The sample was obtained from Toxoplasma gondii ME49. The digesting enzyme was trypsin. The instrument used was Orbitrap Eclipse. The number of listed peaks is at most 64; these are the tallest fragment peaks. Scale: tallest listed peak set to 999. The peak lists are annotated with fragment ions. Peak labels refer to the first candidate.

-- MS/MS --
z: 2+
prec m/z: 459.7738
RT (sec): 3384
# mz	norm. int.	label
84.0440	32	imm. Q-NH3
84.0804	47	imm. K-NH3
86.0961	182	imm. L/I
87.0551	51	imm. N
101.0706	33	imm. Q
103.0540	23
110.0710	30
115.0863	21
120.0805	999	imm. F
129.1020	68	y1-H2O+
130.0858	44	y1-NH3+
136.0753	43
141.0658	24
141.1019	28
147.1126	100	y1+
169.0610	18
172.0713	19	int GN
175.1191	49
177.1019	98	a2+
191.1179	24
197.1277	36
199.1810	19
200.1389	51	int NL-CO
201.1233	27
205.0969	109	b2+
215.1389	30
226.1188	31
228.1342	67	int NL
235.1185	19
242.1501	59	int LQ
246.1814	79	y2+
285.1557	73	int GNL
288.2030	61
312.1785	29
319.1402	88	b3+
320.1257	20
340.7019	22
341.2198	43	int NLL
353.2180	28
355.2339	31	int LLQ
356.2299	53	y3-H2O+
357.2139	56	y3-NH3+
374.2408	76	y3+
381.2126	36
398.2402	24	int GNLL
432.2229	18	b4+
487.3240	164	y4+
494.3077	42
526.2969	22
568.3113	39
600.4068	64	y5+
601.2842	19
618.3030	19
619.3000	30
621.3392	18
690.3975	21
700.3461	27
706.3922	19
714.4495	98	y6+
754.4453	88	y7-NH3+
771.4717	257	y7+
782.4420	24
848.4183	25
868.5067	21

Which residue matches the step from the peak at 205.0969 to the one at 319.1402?
The gap equals 114.0433 and corresponds to asparagine (N), which has a residue mass of 114.0429.

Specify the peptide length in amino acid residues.
A total of 8 residues.

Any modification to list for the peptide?
No, none to report.

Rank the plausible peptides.
1. FGNLLQVK - 0.99

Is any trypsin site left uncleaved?
Zero missed sites.